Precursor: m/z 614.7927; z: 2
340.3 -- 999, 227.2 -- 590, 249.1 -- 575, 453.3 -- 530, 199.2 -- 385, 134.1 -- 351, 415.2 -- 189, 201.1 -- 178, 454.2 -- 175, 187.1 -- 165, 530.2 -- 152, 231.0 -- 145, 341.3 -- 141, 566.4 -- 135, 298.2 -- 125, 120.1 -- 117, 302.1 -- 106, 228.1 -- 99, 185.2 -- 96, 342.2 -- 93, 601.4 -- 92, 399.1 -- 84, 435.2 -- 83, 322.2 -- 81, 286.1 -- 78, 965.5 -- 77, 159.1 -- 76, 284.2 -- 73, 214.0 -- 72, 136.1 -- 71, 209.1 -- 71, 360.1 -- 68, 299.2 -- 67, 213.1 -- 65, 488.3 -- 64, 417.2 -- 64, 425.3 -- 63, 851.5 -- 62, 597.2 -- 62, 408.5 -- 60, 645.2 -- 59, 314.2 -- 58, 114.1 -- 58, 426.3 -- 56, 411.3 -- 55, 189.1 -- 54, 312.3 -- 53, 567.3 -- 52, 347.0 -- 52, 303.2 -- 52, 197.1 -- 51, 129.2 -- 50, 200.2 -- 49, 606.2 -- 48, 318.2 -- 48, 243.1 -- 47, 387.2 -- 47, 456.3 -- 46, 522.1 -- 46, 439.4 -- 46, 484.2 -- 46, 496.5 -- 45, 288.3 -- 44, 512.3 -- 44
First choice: [Acetyl]-ALLLLC[Nethylmaleimide]GEDD, probability 90%
Modified residues: acetylation on the N-terminus and N-ethylmaleimide on C6 | Molecular formula: C53H85N11O20S | Precursor error: +1.3 ppm | Backbone bonds with an ion: 8 of 9 | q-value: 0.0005 | Residues whose order the peaks leave open: C6-G7
Explained peaks: 114.1 is b1; 134.1 is y1; 199.2 is a2; 209.1 is b2-H2O; 227.2 is b2; 231.0 is y2-H2O; 249.1 is y2; 312.3 is a3; 322.2 is b3-H2O; 340.3 is b3; 360.1 is y3-H2O; 417.2 is y4-H2O; 425.3 is a4; 435.2 is y4 or b4-H2O; 453.3 is b4; 454.2 is b4 M+1; 566.4 is b5; 567.3 is b5 M+1; 645.2 is y5-H2O; 851.5 is b7

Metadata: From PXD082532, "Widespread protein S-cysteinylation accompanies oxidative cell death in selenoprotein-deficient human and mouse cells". The study covers Homo sapiens and Mus musculus. enzyme=trypsin. The instrument in this experiment was Orbitrap Fusion Lumos; ions were fragmented by HCD. Fragment tolerance: 0.5 m/z.